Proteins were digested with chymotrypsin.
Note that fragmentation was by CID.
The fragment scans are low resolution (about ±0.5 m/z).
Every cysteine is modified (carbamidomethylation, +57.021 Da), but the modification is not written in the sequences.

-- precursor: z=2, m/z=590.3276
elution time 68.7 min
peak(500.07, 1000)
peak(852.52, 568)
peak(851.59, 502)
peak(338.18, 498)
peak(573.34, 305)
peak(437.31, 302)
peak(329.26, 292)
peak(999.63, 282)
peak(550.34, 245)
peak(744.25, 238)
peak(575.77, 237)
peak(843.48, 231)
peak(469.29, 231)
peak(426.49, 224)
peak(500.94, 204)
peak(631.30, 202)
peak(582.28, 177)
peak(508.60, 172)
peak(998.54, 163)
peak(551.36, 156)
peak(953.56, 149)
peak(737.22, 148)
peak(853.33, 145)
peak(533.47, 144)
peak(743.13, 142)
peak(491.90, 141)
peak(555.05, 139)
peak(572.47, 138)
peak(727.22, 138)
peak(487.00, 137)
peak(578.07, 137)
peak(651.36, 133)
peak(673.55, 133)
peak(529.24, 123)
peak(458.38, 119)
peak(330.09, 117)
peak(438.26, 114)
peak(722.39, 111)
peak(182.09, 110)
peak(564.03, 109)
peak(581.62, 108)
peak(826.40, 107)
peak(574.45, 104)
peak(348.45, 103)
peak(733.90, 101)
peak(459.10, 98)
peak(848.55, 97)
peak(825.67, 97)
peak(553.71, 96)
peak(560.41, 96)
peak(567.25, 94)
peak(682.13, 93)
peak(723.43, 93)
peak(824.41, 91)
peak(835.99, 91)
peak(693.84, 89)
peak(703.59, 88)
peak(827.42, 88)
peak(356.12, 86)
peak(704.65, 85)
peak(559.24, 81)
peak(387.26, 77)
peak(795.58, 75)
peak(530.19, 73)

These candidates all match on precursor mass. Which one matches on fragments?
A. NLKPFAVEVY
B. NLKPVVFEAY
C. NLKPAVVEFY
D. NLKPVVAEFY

NLKPVVAEFY, candidate D. b and y ions that find a matching peak: 7 for A, 9 for B, 12 for C and 14 for D.

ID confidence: secure, 99%
Identified fragments:
182.09  y1
329.26  y2
338.18  b3-H2O
356.12  b3
458.38  y3
500.07  b9(2+)
529.24  y4
533.47  y9(2+)
581.62  precursor-H2O(2+)
651.36  b6
722.39  b7
824.41  y7
851.59  b8
998.54  b9